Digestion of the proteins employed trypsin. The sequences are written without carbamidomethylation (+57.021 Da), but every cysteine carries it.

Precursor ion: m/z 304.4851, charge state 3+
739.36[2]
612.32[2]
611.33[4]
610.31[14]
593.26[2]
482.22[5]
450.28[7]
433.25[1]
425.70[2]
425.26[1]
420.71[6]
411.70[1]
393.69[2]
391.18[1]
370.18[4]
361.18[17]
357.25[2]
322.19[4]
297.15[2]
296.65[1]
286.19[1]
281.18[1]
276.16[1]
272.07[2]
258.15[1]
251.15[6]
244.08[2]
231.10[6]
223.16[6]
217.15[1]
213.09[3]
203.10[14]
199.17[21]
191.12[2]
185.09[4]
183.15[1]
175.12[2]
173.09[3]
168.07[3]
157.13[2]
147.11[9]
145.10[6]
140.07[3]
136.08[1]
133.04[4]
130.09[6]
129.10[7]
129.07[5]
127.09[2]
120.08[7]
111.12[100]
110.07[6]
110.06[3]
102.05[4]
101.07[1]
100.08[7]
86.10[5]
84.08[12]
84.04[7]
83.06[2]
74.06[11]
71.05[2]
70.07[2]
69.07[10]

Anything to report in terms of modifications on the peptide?
Modifications to report: none.

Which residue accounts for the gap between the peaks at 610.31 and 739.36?
Peak-to-peak difference 129.05; matches glutamate (E), residue mass 129.04.

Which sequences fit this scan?
ATECFRK 95%

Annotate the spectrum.
74.06  y1²⁺
84.04  imm E-H2O
84.08  imm K-NH3
102.05  imm E
120.08  imm F
129.10  y1-H2O
130.09  y1-NH3
133.04  imm C(cam)
145.10  a2
147.11  y1
173.09  b2
286.19  y2-NH3
297.15  y4-NH3²⁺
361.18  y5-H2O²⁺
370.18  y5²⁺
411.70  y6-H2O²⁺
420.71  y6²⁺
450.28  y3
610.31  y4
739.36  y5

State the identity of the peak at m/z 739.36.
m/z 739.36 is due to y5, that is, the last 5 residues (ECFRK), charge 1+.

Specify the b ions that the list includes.
b2.